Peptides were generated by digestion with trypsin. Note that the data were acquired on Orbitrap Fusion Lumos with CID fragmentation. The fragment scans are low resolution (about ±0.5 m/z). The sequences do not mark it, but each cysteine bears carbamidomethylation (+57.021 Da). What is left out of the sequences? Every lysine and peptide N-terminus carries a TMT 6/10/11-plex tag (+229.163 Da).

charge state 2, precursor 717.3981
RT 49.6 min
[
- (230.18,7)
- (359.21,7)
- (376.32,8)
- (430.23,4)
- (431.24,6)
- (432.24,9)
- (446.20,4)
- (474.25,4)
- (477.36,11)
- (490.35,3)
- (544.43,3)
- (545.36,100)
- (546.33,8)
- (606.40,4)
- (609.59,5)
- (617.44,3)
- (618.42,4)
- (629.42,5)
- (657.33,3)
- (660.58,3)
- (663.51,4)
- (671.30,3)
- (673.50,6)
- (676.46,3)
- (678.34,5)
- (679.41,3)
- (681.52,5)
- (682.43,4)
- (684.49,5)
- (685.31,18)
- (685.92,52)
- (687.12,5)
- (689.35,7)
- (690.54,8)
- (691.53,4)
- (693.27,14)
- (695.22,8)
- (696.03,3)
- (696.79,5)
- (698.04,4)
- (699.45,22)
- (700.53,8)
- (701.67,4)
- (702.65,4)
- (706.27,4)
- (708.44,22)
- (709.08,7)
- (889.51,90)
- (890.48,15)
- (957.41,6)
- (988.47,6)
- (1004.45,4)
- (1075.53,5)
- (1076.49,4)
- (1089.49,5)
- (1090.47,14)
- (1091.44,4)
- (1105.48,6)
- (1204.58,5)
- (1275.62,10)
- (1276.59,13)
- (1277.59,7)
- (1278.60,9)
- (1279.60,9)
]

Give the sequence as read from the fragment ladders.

The precursor sits at m/z 717.3981 with charge 2+, so the neutral mass is 1432.782 Da.

Beginning at water plus a proton (19.018), read the y ions from the C-terminus:
y1 376.32: +357.30 = K(+229.16)
y2 477.36: +101.04 = T
y3 606.40: +129.04 = E
y4 693.27: +86.87 = S
y6 889.51: +196.24 = a gap consistent with P + V
y? 1075.53: +186.02 = a gap consistent with W, or A + D, or E + G, or S + V
From the last y ion to the whole peptide (MH+): 358.26 = E with the terminal +229.16

Starting from a proton (1.007), the b series reads from the N-terminus:
b1 359.21: +358.20 = E with the terminal +229.16
b2 430.23: +71.02 = A
b3 545.36: +115.13 = D
b? 957.41: +412.05 = an unresolved gap
Gap between the last b ion and the whole peptide (MH+, less water): 458.37 = a gap consistent with K(+229.16) + T

The steps fix EAD<gap 196.24>SETK, where a mass stands for residues that they leave open.

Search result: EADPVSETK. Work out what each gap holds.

- PV: calculated 196.121, observed 196.24
Its calculated mass is 1432.782 Da, and the precursor gives 1432.782.

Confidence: 99%
Interpreted peaks:
m/z 359.21: b1
m/z 376.32: y1
m/z 430.23: b2
m/z 477.36: y2
m/z 545.36: b3
m/z 546.33: b3 isotope
m/z 606.40: y3
m/z 676.46: y4-NH3
m/z 693.27: y4
m/z 708.44: precursor-H2O^2
m/z 889.51: y6
m/z 890.48: y6 isotope
m/z 957.41: b7
m/z 1075.53: y8
m/z 1076.49: y8 isotope